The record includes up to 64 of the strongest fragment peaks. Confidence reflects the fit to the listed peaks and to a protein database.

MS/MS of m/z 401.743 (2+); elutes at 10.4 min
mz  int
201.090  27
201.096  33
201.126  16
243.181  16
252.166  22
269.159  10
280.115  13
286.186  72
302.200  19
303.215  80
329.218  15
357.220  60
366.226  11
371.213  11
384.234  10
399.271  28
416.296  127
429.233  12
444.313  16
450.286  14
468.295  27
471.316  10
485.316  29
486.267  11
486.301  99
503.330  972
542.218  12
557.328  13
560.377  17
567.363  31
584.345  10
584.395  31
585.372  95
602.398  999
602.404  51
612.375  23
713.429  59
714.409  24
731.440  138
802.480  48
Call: AEVSLKR, 99%
Formula: C34H63N11O11 | Explained intensity: 89% | Bond coverage: 5 of 6 | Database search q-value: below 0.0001 | Protein match: Uroporphyrin-III C-methyltransferase (BruAb2_0745, Q577N7) | Position in protein: 2-8
Peak labels: b2 at 201.09, y4^2 at 252.17, y2-NH3 at 286.19, y2 at 303.22, internal SLK at 329.22, y6-H2O^2 at 357.22, y6^2 at 366.23, y3-NH3 at 399.27, y3 at 416.30, internal EVSL at 429.23, y4-H2O at 485.32, y4-NH3 at 486.30, y4 at 503.33, y5-H2O at 584.40, y5-NH3 at 585.37, y5 at 602.40, y6-H2O at 713.43, y6-NH3 at 714.41, y6 at 731.44, prec at 802.48

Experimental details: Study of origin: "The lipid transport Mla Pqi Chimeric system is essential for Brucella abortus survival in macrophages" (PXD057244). The sample under study is from Brucella abortus. Recorded for this sample: material: cell lysate; extract: Strep-tag affinity pull-down of MpcA (MagStrep XT beads). Protease used: trypsin. MS instrument: timsTOF Pro.